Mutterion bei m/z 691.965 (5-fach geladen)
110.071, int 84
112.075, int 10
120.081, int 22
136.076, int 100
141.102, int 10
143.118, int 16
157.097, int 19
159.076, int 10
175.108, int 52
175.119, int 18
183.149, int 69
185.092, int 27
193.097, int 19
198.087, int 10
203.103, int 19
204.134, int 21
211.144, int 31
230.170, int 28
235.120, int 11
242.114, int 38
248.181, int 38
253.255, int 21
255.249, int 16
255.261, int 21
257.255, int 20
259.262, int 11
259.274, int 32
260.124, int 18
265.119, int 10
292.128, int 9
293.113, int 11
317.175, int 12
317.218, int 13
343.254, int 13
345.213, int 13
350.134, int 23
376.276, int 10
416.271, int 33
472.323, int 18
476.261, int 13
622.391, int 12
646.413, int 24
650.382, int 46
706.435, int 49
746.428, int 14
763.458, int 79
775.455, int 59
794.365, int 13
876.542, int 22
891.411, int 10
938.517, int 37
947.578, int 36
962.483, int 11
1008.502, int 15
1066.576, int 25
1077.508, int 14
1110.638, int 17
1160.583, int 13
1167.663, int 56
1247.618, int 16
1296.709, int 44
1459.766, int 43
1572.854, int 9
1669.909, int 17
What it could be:
1) (tmt)-TTGIVMDSGDGVSHTVPIYEGYALPH(cam)AILR - tentative, 40%
2) none of these - tentative, 60%
Measured neutral mass: 3454.789 Da
Fragment assignments:
175.119 y1
472.323 y4
763.458 y6
876.542 y7
947.578 y8
1110.638 y9
1167.663 y10
1296.709 y11
1459.766 y12
1572.854 y13
1669.909 y14
746.428 y6-NH3
292.128 GYA internal
350.134 YEG internal
476.261 ALPH(cam) internal
110.071 imm. H
136.076 imm. Y
230.170 intact tag

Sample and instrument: The sample is from Mytilus galloprovincialis. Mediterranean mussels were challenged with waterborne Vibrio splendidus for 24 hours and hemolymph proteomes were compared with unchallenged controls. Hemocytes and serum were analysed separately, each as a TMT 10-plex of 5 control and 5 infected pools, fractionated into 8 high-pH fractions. Recorded for this sample: run type: fraction series; material: hemocytes; tmt mix: 5 control and 5 Vibrio splendidus infected pools; fraction: high pH fraction 5. The proteins were cleaved with trypsin. MS/MS acquired on LTQ Orbitrap Elite.